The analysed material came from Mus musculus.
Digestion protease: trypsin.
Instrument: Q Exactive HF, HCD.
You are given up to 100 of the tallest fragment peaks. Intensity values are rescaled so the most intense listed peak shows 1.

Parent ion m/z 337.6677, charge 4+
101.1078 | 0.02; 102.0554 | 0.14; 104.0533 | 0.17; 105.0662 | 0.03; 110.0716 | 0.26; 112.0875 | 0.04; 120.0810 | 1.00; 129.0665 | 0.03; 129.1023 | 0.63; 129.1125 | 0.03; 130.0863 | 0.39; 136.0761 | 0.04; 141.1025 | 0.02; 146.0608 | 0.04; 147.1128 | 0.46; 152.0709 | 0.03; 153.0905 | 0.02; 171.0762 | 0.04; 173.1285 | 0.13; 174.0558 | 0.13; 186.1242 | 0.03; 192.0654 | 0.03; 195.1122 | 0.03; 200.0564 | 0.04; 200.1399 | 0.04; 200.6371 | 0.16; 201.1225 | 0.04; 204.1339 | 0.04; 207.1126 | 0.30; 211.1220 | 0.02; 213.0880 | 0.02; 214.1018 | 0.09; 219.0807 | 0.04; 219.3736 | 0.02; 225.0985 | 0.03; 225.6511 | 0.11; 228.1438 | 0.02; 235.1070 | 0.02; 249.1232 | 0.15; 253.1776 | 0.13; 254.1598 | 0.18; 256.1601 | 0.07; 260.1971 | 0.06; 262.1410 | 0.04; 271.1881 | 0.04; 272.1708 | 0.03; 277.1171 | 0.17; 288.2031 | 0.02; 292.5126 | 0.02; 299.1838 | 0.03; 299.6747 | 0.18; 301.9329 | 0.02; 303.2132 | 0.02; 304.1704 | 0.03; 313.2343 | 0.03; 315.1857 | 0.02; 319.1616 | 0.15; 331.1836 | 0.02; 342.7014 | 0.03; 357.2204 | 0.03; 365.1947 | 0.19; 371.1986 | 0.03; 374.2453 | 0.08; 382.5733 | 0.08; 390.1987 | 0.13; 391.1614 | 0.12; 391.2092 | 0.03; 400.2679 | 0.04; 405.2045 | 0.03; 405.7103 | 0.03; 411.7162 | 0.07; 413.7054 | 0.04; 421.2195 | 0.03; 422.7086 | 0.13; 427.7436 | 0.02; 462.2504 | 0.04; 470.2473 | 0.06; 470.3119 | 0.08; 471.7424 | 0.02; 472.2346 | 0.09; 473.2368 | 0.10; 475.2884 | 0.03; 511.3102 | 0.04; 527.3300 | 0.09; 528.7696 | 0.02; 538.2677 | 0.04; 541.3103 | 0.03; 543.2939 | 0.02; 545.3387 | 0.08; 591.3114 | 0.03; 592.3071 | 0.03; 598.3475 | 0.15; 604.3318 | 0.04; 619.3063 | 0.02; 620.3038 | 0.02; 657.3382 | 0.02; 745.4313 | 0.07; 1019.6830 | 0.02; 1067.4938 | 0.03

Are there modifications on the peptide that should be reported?
None.

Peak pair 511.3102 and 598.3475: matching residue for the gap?
It works out to 87.0373, which fits serine (S) (residue mass 87.0320).

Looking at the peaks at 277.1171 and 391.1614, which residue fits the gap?
The two peaks differ by 114.0443; this matches asparagine (N), residue mass 114.0429.

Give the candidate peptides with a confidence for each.
FENLDMSHRAK, almost certain

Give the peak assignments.
147.11 = y1, 511.31 = y4, 256.16 = y4^2+, 598.35 = y5, 299.67 = y5^2+, 365.19 = y6^2+, 422.71 = y7^2+, 277.12 = b2, 391.16 = b3, 129.10 = y1-H2O, 130.09 = y1-NH3, 200.14 = y2-H2O, 201.12 = y2-NH3, 357.22 = y3-NH3, 413.71 = y7-H2O^2+, 470.25 = y8-H2O^2+, 249.12 = a2, 219.08 = internal MS, 225.10 = internal SH, 228.14 = internal RA, 101.11 = immonium K, 102.06 = immonium E, 104.05 = immonium M, 110.07 = immonium H, 112.09 = immonium R-NH3, 120.08 = immonium F, 129.11 = immonium R

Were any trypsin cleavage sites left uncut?
1, namely after R9.

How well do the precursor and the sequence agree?
Error in ppm: +1.2 (calculated m/z 337.6673).